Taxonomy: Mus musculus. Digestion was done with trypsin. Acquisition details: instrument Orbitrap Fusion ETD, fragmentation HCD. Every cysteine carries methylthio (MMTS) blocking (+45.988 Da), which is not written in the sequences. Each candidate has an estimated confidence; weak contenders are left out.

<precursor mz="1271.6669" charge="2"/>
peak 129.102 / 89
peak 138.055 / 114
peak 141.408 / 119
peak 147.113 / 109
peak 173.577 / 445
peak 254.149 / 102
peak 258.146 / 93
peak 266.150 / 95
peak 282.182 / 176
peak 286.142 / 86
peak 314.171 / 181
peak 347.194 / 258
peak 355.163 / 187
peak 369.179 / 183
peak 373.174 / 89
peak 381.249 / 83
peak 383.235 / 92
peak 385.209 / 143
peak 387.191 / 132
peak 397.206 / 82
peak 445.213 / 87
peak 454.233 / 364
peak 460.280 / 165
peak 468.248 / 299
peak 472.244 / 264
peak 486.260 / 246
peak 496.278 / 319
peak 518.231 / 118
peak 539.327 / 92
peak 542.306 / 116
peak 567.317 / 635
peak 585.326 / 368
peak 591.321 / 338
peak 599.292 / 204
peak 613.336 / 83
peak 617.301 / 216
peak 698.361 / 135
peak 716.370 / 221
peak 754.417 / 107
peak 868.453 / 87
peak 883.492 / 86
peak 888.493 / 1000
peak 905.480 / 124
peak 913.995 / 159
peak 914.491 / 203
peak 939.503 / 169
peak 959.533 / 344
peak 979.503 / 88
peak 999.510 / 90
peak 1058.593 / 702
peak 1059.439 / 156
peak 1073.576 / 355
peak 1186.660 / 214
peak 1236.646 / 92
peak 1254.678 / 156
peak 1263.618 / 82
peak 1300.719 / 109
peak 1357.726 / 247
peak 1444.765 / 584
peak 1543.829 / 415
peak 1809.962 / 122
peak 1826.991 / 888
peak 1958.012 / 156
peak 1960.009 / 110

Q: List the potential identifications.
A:
1. VVDASIMPSVVSGNLNAPTVMIAEK 0.99

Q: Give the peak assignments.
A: 147.113 [y(1)] | 347.194 [y(3)] | 460.280 [y(4)] | 591.321 [y(5)] | 888.493 [y(8)] | 959.533 [y(9)] | 1073.576 [y(10)] | 1186.660 [y(11)] | 1300.719 [y(12)] | 1357.726 [y(13)] | 1444.765 [y(14)] | 1543.829 [y(15)] | 1826.991 [y(18)] | 913.995 [y(18)^2] | 1958.012 [y(19)] | 979.503 [y(19)^2] | 314.171 [b(3)] | 385.209 [b(4)] | 472.244 [b(5)] | 585.326 [b(6)] | 716.370 [b(7)] | 999.510 [b(10)] | 129.102 [y(1)-H2O] | 258.146 [y(2)-H2O] | 1809.962 [y(18)-NH3] | 905.480 [y(18)-NH3^2] | 454.233 [b(5)-H2O] | 567.317 [b(6)-H2O] | 698.361 [b(7)-H2O] | 286.142 [VDA internal] | 373.174 [VDAS internal] | 383.235 [PSVV internal] | 387.191 [DASI internal] | 445.213 [MIAE internal] | 542.306 [PTVMI internal] | 914.491 [y(18)^2+i]

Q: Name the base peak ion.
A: At m/z 888.493 the ion is y(8), which denotes the last 8 residues (PTVMIAEK), charge 1+.

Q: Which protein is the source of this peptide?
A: Choline dehydrogenase, mitochondrial (Chdh, Q8BJ64), residues 544 to 568.